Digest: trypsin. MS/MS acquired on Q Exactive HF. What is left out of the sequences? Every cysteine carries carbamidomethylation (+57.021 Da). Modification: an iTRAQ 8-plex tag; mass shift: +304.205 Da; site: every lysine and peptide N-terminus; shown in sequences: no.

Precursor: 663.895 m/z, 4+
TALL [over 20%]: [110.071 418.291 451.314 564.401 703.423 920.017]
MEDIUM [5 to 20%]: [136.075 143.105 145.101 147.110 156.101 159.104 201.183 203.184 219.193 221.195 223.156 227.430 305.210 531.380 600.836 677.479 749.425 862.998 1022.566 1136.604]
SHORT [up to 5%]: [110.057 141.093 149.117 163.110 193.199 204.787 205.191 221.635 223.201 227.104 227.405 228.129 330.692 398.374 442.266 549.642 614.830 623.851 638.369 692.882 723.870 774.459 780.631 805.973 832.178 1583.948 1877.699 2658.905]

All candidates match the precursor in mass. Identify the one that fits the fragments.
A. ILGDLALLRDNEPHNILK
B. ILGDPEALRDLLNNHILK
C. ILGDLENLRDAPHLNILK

Answer: B, ILGDPEALRDLLNNHILK. Compare the matched b and y ions: 7 for A, 11 for B and 7 for C.

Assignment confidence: 99%
Peak labels:
* 451.314 = y1
* 564.401 = y2
* 677.479 = y3
* 418.291 = b1
* 531.380 = b2
* 703.423 = b4
* 692.882 = b10²⁺
* 749.425 = b11²⁺
* 805.973 = b12²⁺
* 862.998 = b13²⁺
* 920.017 = b14²⁺
* 110.071 = immonium H
* 305.210 = intact tag